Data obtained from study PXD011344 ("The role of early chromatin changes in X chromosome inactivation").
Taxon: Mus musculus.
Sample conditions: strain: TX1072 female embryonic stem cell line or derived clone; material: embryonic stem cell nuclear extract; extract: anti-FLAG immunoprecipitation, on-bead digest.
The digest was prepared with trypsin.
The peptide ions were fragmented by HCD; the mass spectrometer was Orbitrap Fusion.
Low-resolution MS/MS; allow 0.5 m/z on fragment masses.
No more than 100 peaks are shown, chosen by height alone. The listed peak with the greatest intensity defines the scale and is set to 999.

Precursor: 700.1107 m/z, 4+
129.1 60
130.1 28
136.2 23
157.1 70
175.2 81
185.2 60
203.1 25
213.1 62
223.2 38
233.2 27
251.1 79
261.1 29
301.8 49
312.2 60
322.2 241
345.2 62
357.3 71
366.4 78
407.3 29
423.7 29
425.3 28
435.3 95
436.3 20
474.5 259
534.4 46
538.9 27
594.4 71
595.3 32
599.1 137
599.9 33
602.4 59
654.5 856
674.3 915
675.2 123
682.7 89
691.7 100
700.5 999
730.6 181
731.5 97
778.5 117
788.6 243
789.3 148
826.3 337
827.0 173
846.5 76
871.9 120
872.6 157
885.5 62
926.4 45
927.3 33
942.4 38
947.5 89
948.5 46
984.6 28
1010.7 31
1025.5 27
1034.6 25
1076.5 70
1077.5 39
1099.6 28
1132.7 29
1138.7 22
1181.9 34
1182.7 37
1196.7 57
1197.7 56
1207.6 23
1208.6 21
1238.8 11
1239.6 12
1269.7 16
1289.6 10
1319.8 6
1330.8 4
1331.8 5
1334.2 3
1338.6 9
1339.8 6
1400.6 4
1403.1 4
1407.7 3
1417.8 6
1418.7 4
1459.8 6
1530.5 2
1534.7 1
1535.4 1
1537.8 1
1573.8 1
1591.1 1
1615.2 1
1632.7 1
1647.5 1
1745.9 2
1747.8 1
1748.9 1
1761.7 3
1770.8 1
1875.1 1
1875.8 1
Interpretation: ALHLVEDLRGLLEMMETDEKEGLR - 99%
Modifications: none
Molecular formula: C119H201N33O40S2
Bond coverage: 14 of 23
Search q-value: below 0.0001
Protein: Liprin-beta-1 (Ppfibp1, Q8C8U0)
Protein positions: 48-71
Measured neutral mass: 2796.414 Da
Ions assigned: y1 = 175.2, y3 = 345.2, y5 = 602.4, y5^2+ = 301.8, y6^2+ = 366.4, y7 = 846.5, y7^2+ = 423.7, y8 = 947.5, y8^2+ = 474.5, y9 = 1076.5, y9^2+ = 538.9, y10 = 1207.6, y11 = 1338.6, y17^2+ = 1010.7, y17^3+ = 674.3, y19^2+ = 1132.7, y20^3+ = 788.6, y21^3+ = 826.3, y22^3+ = 871.9, b2 = 185.2, b3 = 322.2, b4 = 435.3, b5 = 534.4, b7 = 778.5, b13 = 1459.8, b13^2+ = 730.6, a4 = 407.3, b4 iso1 = 436.3, y8 iso1 = 948.5, y9 iso1 = 1077.5, y10 iso1 = 1208.6, y11 iso1 = 1339.8